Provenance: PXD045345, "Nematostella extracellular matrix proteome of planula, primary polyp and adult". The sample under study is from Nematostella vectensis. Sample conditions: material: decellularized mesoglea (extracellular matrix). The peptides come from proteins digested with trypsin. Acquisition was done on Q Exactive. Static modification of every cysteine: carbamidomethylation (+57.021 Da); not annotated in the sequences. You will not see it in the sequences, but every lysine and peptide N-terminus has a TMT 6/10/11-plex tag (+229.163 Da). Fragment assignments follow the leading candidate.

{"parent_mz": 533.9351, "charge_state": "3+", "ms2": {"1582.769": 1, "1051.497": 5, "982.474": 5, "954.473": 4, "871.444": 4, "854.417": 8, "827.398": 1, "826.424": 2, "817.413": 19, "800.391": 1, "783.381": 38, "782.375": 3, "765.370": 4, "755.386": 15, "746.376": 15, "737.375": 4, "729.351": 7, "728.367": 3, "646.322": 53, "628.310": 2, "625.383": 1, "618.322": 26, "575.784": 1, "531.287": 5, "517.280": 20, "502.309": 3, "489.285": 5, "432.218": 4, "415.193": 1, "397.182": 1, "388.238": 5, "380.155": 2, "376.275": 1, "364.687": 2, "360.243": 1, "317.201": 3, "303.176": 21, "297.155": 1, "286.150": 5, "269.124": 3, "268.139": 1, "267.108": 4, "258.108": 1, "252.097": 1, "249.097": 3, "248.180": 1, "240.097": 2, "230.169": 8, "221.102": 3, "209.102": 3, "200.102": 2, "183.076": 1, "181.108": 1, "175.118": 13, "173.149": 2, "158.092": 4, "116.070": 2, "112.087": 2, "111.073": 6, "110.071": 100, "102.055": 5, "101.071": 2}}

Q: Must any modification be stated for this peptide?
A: No modification to report.

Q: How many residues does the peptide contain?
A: Peptide length = 12 residues.

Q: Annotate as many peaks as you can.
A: imm. H = 110.07, b(4) = 646.32, b(5) = 783.38, y(5) = 618.32, y(2) = 303.18, b(3) = 517.28, y(7) = 817.41, y(6) = 746.38, a(5) = 755.39, y(1) = 175.12, b(6) = 854.42, whole tag = 230.17, y(6)-NH3 = 729.35, imm. H+i = 111.07, b(2) = 388.24, imm. E = 102.06, y(2)-NH3 = 286.15, b(7) = 982.47, y(4) = 531.29, b(8)-H2O = 1051.50, a(3) = 489.29, y(8) = 954.47, b(5)-H2O = 765.37, y(3) = 432.22, y(1)-NH3 = 158.09, EH internal = 267.11, y(6)-H2O = 728.37, HA internal = 209.10, EH-H2O internal = 249.10, b(1) = 317.20, imm. Q = 101.07, a(6) = 826.42, EQ-H2O internal = 240.10, y(6)-H2O(2+) = 364.69, imm. R-NH3 = 112.09, b(4)-H2O = 628.31, AQ internal = 200.10, HA-CO internal = 181.11, y(3)-NH3 = 415.19, y(7)-NH3 = 800.39, a(2) = 360.24, EQ internal = 258.11, b(9)-H2O(2+) = 575.78

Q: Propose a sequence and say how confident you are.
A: SAEEHAQSVEQR
Posterior probability: 0.99

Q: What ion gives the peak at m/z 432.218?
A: Identity of m/z 432.218: y(3) - the last 3 residues (EQR), charge 1+.

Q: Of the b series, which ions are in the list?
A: b1, b2, b3, b4, b5, b6 and b7.

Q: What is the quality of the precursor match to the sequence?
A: Using the theoretical m/z of 533.9357, one obtains an error of -1.0 ppm.

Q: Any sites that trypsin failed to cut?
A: Zero missed sites.